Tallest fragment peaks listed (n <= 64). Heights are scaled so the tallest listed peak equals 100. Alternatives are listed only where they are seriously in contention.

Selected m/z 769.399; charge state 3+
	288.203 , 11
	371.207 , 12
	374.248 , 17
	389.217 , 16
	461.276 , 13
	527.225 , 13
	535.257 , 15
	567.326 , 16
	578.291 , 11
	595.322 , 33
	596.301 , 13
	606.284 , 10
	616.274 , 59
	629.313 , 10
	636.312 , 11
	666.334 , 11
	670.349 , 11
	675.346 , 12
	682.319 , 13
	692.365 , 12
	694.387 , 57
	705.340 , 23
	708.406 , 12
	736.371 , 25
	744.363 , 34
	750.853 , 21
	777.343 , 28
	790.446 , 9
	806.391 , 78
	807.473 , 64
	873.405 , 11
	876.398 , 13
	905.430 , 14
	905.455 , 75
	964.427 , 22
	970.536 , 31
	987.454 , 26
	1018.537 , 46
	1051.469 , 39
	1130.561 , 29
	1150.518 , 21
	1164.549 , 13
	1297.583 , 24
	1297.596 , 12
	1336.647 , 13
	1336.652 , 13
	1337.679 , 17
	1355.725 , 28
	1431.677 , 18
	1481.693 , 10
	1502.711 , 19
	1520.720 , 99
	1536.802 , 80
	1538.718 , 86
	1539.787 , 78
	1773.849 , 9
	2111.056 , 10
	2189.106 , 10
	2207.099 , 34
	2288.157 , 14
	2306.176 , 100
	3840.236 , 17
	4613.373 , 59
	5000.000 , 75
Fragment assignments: precursor = 2306.176, y8 = 905.455, b8 = 807.473, b7 = 694.387, y9 = 1018.537, y20 = 2207.099, b6 = 595.322, b9 = 970.536, b10 = 1130.561, y20+++ = 736.371, a6 = 567.326, y4 = 461.276, y12 = 1336.647, b6-NH3 = 578.291, y13-H2O = 1481.693, y20-H2O = 2189.106, b8-NH3 = 790.446
Possible identities:
1. VPNNGLVIYC[Carbamidomethyl]GTILTDDGKEK (prob. 90%)
Chemical formula: C100H164N26O34S; Theoretical neutral mass: 2305.1624 Da; Matched intensity: 31%; Bond coverage: 9 of 20; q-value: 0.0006; Precursor neutral mass: 2305.175 Da

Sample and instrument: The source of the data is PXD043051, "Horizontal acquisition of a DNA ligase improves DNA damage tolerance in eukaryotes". The sample comes from Adineta vaga. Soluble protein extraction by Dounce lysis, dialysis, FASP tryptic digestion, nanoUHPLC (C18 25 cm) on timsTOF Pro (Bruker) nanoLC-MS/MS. Sample details: material: whole animal soluble protein extract. Enzyme used for proteolysis: trypsin. The peptides were measured on timsTOF Pro.